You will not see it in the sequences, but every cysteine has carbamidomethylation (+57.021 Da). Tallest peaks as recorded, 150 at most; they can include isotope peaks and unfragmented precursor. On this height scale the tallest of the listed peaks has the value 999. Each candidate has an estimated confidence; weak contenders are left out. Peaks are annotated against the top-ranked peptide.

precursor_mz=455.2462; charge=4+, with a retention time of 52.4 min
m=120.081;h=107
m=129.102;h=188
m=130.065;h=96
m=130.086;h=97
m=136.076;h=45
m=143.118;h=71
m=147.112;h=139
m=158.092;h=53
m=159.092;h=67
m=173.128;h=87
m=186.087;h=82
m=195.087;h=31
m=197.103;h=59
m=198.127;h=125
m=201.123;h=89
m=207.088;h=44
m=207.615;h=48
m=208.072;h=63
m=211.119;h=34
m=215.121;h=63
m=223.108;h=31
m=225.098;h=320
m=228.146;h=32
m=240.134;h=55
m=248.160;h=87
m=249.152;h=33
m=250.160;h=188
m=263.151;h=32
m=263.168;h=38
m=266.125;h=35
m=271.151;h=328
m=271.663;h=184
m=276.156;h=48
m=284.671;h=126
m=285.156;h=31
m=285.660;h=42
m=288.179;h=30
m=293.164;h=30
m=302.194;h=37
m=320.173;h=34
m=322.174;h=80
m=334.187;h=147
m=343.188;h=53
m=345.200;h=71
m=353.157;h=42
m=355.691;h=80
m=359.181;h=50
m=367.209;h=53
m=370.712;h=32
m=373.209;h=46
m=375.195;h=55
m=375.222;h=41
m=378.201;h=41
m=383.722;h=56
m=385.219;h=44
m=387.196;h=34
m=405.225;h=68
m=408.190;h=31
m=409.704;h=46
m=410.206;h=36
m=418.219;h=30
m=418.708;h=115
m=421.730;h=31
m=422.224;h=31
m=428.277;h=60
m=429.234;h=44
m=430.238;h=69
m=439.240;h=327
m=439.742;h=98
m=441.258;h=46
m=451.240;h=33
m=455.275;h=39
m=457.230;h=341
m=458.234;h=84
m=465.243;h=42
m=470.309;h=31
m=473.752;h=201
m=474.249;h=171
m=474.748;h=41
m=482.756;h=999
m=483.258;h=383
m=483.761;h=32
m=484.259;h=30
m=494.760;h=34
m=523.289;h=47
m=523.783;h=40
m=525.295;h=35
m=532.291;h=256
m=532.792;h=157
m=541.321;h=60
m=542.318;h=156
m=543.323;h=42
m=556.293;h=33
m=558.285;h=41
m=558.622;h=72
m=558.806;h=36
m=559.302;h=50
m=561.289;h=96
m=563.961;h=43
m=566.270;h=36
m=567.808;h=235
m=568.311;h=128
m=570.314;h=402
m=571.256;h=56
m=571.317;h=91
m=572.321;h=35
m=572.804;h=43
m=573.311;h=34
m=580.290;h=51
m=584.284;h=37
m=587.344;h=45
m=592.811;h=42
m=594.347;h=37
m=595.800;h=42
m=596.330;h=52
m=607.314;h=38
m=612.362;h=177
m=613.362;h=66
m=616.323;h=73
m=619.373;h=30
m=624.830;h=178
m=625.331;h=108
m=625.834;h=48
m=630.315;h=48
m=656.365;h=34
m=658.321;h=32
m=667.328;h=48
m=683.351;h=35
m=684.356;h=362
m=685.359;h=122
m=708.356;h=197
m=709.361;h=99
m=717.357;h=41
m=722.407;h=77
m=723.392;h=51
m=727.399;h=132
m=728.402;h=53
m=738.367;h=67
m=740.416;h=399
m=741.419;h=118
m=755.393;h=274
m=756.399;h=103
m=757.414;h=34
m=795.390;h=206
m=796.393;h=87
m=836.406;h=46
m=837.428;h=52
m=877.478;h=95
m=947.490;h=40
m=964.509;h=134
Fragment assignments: {"482.756": "y8++", "570.314": "b4+", "740.416": "y6+", "483.258": "y8++ 13C", "684.356": "b5+", "457.230": "b3+", "271.151": "b2+", "439.240": "y7++", "225.098": "int. SH", "755.393": "b6+", "532.291": "y9++", "567.808": "y10++", "473.752": "y8-H2O++", "129.102": "y1-H2O+", "624.830": "y11++", "612.362": "y5+", "474.249": "y8-H2O++ 13C", "532.792": "y9++ 13C", "542.318": "a4+", "147.112": "y1+", "964.509": "y8+", "727.399": "a6+", "568.311": "y10++ 13C", "685.359": "b5+ 13C", "741.419": "y6+ 13C", "625.331": "y11++ 13C", "756.399": "b6+ 13C", "439.742": "y7++ 13C", "130.086": "y1-NH3+", "877.478": "y7+", "571.317": "b4+ 13C", "248.160": "y2+", "458.234": "b3+ 13C", "186.087": "int. NA", "322.174": "y8+++", "722.407": "y6-H2O+", "616.323": "y11-NH3++", "430.238": "y7-H2O++", "159.092": "W immonium", "738.367": "b6-NH3+", "613.362": "y5+ 13C", "541.321": "y4+", "197.103": "int. SH-CO", "343.188": "int. RW", "158.092": "int. NA-CO", "367.209": "y3-H2O+", "728.402": "a6+ 13C", "837.428": "b7-NH3+", "723.392": "y6-NH3+", "559.302": "y10-NH3++", "625.834": "y11++ 13C2", "667.328": "b5-NH3+", "523.289": "y9-H2O++", "385.219": "y3+", "429.234": "a3+", "207.088": "int. SH-H2O", "353.157": "int. SHQ", "285.660": "b4++", "543.323": "a4+ 13C", "378.201": "b6++", "474.748": "y8-H2O++ 13C2", "523.783": "y9-NH3++", "594.347": "y5-H2O+", "558.806": "y10-H2O++", "572.321": "b4+ 13C2", "266.125": "int. HQ", "656.365": "a5+", "228.146": "int. AR", "370.712": "y6++", "483.761": "y8++ 13C2", "285.156": "int. NAV", "484.259": "y8++ 13C3", "293.164": "y7+++"}
Peptide matches:
  [Carbamyl]-ARWLNAVSHQARHTK | 80%
Observed mass: 1816.956 Da

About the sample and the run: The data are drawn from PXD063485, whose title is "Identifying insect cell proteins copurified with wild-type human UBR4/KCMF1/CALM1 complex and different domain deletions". organism=Trichoplusia ni. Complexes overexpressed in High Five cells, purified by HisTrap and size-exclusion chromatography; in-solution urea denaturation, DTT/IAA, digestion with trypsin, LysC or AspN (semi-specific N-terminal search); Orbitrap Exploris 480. Experimental condition: strain: High Five cells; material: purified recombinant human UBR4/KCMF1/CALM1 complex with copurified insect proteins; extract: HisTrap affinity and size-exclusion purification. Enzyme used for proteolysis: trypsin. The peptide ions were fragmented by HCD; the mass spectrometer was Orbitrap Exploris 480.